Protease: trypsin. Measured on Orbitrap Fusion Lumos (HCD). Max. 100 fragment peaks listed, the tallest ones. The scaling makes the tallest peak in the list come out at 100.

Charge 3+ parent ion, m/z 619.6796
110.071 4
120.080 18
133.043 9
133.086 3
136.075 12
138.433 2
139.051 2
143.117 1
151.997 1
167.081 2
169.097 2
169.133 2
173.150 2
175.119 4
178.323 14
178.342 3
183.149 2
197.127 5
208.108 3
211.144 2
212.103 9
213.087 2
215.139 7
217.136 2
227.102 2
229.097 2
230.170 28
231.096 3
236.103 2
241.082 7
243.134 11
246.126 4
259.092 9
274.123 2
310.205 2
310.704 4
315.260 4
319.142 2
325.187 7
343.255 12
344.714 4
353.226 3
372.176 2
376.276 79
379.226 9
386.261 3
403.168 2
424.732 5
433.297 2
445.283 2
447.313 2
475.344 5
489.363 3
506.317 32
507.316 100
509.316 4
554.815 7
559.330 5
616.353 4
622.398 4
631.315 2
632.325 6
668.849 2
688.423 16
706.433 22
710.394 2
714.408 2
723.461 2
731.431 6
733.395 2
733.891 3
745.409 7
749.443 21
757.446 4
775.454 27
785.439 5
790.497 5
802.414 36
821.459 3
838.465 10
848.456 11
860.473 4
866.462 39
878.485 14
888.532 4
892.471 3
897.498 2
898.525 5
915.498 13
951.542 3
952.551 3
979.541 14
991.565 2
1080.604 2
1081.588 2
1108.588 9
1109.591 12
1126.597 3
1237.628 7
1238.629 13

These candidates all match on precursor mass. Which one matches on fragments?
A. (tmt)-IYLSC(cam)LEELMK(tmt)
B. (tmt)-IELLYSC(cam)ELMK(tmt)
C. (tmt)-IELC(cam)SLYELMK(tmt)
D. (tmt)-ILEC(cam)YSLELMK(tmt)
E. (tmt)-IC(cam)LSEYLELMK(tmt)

The answer is A. Count of matched b and y ions: 14 for A, 7 for B, 8 for C, 8 for D and 7 for E.

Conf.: 99%
Fragment assignments:
507.32	y2
376.28	y1
866.46	b5
506.32	b2
230.17	tag ion
706.43	b4
749.44	y4
688.42	b4-H2O
878.49	y5
979.54	b6
1238.63	y8
1109.59	b7+i
343.26	b1
136.08	imm(Y)
848.46	b5-H2O
243.13	LE internal
838.47	a5
1108.59	b7
133.04	imm(C(cam))
259.09	EE internal
215.14	LE-CO internal
1237.63	b8
241.08	EE-H2O internal
731.43	y4-H2O
315.26	a1
246.13	C(cam)L-CO internal
310.70	y3^2
860.47	y5-H2O
231.10	EE-CO internal
991.57	y6
372.18	LEE internal
274.12	C(cam)L internal